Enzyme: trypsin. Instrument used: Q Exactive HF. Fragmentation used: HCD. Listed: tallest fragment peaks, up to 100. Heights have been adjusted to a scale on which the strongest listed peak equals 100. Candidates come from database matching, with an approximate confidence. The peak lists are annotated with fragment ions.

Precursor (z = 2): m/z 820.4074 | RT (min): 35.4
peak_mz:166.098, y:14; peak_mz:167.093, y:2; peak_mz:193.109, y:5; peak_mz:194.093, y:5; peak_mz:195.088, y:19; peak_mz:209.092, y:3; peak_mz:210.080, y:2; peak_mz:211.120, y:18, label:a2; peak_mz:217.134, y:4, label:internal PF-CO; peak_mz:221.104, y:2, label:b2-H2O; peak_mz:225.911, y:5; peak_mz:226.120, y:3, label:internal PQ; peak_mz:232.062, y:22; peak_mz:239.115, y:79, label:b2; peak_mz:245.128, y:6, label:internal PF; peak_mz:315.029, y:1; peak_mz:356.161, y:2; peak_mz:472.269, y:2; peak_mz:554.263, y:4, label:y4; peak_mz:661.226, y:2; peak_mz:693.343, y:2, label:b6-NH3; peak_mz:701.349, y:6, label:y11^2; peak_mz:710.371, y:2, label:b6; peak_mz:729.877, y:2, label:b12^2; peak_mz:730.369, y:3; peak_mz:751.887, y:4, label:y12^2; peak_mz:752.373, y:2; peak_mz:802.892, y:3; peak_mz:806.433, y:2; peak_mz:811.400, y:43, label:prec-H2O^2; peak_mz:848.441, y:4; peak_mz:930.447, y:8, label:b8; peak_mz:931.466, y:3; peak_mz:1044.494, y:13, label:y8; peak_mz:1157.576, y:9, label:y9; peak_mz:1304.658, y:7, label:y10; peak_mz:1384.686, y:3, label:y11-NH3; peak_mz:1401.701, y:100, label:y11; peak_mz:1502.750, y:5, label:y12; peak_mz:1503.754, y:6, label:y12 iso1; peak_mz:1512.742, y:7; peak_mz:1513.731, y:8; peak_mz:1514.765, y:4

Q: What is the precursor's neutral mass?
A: The neutral mass is 1638.800 Da, from (m/z − 1.00728) × 2.

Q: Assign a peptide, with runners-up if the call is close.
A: HTPFLNGYRPQFY
Est. probability: 0.99

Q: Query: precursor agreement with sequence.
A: We calculate m/z 820.4044, so the error is +3.6 ppm.